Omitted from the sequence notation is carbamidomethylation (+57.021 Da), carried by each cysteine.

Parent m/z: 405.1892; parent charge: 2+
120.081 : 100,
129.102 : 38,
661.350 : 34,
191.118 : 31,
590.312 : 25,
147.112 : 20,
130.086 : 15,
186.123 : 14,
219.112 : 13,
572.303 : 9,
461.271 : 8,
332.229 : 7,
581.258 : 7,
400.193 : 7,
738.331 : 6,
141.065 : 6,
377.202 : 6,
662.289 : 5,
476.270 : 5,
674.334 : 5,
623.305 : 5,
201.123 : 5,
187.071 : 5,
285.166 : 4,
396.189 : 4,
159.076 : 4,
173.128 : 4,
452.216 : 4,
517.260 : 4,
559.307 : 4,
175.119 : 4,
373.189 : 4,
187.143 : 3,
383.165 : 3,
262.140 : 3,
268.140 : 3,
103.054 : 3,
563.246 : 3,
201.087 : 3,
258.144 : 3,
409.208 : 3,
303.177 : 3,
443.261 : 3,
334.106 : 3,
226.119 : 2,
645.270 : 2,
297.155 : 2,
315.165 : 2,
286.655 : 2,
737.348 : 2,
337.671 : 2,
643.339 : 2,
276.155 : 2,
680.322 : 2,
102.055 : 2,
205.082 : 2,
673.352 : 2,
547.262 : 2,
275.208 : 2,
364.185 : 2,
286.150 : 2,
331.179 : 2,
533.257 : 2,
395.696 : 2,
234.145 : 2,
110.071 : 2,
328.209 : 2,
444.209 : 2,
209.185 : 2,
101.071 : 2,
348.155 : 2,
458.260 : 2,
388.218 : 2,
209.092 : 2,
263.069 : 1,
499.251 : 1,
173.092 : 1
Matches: {"ADM[+15.9949]VTEK": "99%"}
PTMs: oxidation on M3 | Bonds covered: 6 of 6 | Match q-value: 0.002
Peak identities: 102.055 [immonium E]; 129.102 [y1-H2O]; 130.086 [y1-NH3]; 147.112 [y1]; 159.076 [a2]; 187.071 [b2]; 258.144 [y2-H2O]; 276.155 [y2]; 334.106 [b3]; 373.189 [precursor-CH4SO++]; 377.202 [y3]; 458.260 [y4-H2O]; 476.270 [y4]; 559.307 [y5-CH4SO]; 623.305 [y5]; 674.334 [y6-CH4SO]; 738.331 [y6]

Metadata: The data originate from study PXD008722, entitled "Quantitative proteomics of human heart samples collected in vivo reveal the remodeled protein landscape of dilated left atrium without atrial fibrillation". Sampled organism(s): Homo sapiens. Sample details: material: right atrium biopsy; clinical group: mitral valve regurgitation; fraction: 4. The proteins had been digested by trypsin. Acquisition: HCD on Q Exactive.